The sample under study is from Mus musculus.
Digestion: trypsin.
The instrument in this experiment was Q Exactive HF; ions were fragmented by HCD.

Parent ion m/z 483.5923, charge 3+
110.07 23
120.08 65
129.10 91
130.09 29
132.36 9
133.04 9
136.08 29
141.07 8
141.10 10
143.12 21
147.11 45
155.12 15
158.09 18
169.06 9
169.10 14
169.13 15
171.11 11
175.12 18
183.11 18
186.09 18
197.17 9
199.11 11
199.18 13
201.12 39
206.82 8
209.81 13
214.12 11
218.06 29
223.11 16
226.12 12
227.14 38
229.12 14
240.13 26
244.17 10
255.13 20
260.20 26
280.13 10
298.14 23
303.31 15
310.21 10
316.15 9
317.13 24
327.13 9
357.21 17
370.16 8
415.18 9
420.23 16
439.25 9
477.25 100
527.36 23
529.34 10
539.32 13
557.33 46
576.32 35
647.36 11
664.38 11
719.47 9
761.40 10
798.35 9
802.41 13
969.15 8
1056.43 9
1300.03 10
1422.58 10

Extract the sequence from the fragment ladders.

Given a precursor m/z of 483.5923 and a charge of 3+, the neutral mass equals 1447.755 Da.

Reading the y ions from the C-terminus, with water plus a proton (19.018) as the start:
y1 147.11: +128.09 = K
y2 260.20: +113.09 = L/I
y3 420.23: +160.03 = C(+57.02)
y4 477.25: +57.02 = G
y5 576.32: +99.07 = V
y6 647.36: +71.04 = A
y7 761.40: +114.04 = N
Subtract the last y ion from the whole peptide (MH+): 687.36 = an unassigned stretch

The b ions, taken from the N-terminus, build up from a proton (1.007):
b? 357.21: +356.20 = an unassigned stretch
b? 557.33: +200.12 = a gap (could be L/I + S, or T + V, in either order)
b? 802.41: +245.08 = a gap (could be M + N, in either order)

Between the cleavages of b 557.33 and y 761.40, by the precursor mass: 131.04 = M

From these steps alone: (356.20 Da)(200.12 Da)MNAVGC(+57.02)LK. Any L could be I.

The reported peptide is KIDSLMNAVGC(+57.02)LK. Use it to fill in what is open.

KID weighs 356.206, for the gap of 356.20.
SL weighs 200.116, for the gap of 200.12.
Total: 1447.753 Da calculated, 1447.755 Da from the precursor.

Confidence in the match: 99%
Assignments:
y4+ 477.25
y1-H2O+ 129.10
b5+ 557.33
y1+ 147.11
y5+ 576.32
y1-NH3+ 130.09
y2+ 260.20
internal-MNA 317.13
internal-IDS-H2O 298.14
b3+ 357.21
y3+ 420.23
b7+ 802.41
b5-H2O+ 539.32
y6+ 647.36
a5+ 529.34
y7+ 761.40
immonium C(cam) 133.04
internal-IDS 316.15